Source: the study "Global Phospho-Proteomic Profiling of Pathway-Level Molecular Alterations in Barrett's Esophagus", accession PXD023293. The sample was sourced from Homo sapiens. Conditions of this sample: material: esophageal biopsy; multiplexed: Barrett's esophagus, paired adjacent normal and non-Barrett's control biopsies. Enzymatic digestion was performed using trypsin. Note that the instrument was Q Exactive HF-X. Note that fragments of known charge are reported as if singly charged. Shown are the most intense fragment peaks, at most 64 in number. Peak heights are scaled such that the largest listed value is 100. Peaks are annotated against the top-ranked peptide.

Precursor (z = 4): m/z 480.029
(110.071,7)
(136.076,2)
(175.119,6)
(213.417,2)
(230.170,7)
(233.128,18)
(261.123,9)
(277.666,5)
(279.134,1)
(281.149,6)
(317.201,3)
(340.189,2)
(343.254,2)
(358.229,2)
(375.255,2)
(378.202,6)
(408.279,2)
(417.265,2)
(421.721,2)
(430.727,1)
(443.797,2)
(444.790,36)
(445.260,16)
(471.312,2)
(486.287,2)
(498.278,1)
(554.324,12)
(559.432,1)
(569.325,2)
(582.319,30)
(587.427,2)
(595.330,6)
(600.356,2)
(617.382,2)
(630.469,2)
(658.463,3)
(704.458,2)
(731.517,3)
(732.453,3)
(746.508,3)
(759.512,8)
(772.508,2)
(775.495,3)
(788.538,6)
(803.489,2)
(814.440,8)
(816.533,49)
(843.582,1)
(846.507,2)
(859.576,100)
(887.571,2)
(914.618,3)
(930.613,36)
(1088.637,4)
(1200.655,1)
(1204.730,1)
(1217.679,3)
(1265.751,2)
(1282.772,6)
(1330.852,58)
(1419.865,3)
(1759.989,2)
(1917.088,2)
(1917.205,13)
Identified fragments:
175.119 → y1
230.170 → tag ion
358.229 → b1
486.287 → b2
569.325 → b3-18
759.512 → y4
1088.637 → y7
1200.655 → y8-17
1217.679 → y8
1917.088 → precursor
Ranking:
* (+229.16)-QQTLEAEEAK(+229.16)RR, probability 0.90
Calculated monoisotopic mass: 1916.0845 Da | From protein: Drebrin (DBN1, Q16643) | Position in protein: 239-250 | Species: Homo sapiens | Measured neutral mass: 1916.087 Da | Order taken from the database: T3-L4, A6-E8, A9-R11